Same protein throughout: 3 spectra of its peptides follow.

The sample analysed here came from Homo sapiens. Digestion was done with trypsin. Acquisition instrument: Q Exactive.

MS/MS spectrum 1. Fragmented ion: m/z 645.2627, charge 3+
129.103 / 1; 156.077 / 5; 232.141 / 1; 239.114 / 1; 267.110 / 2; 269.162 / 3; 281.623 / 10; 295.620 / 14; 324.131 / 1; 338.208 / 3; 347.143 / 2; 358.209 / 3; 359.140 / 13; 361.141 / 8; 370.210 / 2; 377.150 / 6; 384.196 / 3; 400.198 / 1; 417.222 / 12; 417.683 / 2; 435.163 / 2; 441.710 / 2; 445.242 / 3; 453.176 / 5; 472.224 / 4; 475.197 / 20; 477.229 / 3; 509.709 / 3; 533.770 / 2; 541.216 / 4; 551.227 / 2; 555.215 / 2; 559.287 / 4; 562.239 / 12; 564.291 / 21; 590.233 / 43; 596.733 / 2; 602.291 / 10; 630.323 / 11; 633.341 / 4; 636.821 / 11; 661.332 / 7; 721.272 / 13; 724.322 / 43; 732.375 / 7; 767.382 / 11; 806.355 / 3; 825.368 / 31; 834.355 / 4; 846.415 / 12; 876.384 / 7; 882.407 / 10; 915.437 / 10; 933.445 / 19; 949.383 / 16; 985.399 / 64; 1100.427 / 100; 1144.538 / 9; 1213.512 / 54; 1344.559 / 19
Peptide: HEEGHMLN[Deamidated]C[Carbamidomethyl]TC[Carbamidomethyl]FGQGR (secure, 99%)
Ion assignments: {"y2": 232.141, "a2": 239.114, "b2": 267.110, "b5++": 295.620, "internal EGH": 324.131, "b6++": 361.141, "y4-NH3": 400.198, "y4": 417.222, "b7++": 417.683, "b4-H2O": 435.163, "b4": 453.176, "b8++": 475.197, "b9++": 555.215, "a5": 562.239, "y5": 564.291, "b5": 590.233, "b10-H2O++": 596.733, "b6": 721.272, "y6": 724.322, "y7": 825.368, "b7": 834.355, "b8": 949.383, "y8": 985.399, "y9": 1100.427, "y10": 1213.512, "y11": 1344.559}

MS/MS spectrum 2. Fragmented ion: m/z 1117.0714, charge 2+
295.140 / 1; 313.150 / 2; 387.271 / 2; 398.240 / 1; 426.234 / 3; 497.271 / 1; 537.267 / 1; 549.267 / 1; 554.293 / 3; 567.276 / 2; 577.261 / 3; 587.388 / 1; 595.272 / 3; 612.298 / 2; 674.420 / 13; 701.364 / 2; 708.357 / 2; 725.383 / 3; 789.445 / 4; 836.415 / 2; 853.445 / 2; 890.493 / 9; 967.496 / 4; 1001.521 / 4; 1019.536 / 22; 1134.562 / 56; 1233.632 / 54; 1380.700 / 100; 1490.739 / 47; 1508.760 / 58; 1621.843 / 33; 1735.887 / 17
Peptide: LDAPTNLQFVN[Deamidated]ETDSTVLVR (secure, 99%)
Ion assignments: {"internal PTN-H2O": 295.140, "internal PTN": 313.150, "y3": 387.271, "internal PTNL": 426.234, "internal PTNLQ": 554.293, "y5": 587.388, "b6-NH3": 595.272, "b6": 612.298, "y6": 674.420, "internal PTNLQF": 701.364, "b7-NH3": 708.357, "b7": 725.383, "y7": 789.445, "b8-NH3": 836.415, "b8": 853.445, "y8": 890.493, "y17++": 967.496, "y9-H2O": 1001.521, "y9": 1019.536, "y10": 1134.562, "y11": 1233.632, "y12": 1380.700, "y13-H2O": 1490.739, "y13": 1508.760, "y14": 1621.843, "y15": 1735.887}

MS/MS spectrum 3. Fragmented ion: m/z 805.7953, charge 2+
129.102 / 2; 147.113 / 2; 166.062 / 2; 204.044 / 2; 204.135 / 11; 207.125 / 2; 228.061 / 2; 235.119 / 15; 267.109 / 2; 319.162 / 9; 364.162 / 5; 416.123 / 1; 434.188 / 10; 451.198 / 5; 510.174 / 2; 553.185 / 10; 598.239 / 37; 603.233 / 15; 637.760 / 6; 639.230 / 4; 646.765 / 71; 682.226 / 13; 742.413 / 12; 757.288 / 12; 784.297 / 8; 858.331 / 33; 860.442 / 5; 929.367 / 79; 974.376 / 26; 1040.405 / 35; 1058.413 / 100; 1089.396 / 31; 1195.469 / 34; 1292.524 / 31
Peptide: [Carbamyl]-C[Carbamidomethyl]DPHEATC[Carbamidomethyl]YDDGK (probable, 90%)
Ion assignments: {"y1-H2O": 129.102, "y1": 147.113, "b1": 204.044, "y2": 204.135, "internal PH-CO": 207.125, "internal PH": 235.119, "internal HE": 267.109, "y3": 319.162, "internal PHE": 364.162, "b3": 416.123, "y4": 434.188, "b4": 553.185, "y10++": 598.239, "y11-H2O++": 637.760, "y11++": 646.765, "b5": 682.226, "y6": 757.288, "y7": 858.331, "y8": 929.367, "y9-H2O": 1040.405, "y9": 1058.413, "y10": 1195.469, "y11": 1292.524}

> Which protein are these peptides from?
Fibronectin (FN1, P02751).